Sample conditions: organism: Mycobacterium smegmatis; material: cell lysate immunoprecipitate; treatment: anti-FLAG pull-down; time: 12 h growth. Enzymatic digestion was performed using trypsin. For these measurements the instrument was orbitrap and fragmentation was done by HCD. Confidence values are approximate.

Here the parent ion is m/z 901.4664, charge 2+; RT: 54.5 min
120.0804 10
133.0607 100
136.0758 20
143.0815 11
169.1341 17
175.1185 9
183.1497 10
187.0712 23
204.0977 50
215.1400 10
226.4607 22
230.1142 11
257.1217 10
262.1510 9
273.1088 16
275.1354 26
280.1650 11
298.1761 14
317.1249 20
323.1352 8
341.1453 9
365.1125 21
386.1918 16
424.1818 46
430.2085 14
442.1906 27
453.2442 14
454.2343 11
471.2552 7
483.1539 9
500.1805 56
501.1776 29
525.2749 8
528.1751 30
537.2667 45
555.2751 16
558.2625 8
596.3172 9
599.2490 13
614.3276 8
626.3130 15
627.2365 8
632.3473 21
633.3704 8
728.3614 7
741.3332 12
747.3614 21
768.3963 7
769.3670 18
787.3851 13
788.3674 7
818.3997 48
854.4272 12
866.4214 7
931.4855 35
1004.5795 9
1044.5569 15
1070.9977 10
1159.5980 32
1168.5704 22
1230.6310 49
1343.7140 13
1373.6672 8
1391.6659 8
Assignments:
- 175.12: y1
- 230.11: SAA internal
- 262.15: y2
- 341.15: b4-NH3
- 442.19: b5-NH3
- 555.28: b6-NH3
- 614.33: y5-H2O
- 626.31: b7-NH3
- 741.33: b8-NH3
- 747.36: y6
- 818.40: y7
- 854.43: b9-NH3
- 931.49: y8
- 1044.56: y9
- 1159.60: y10
- 1230.63: y11
- 1343.71: y12
First choice: QSAATIADLLADQELSR
Probability: 0.99
Mods: none
Precursor mass error: -1.9 ppm
Bond coverage: 9 of 16
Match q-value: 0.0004
Stretches of unproven order: Q1-T5, D12-L15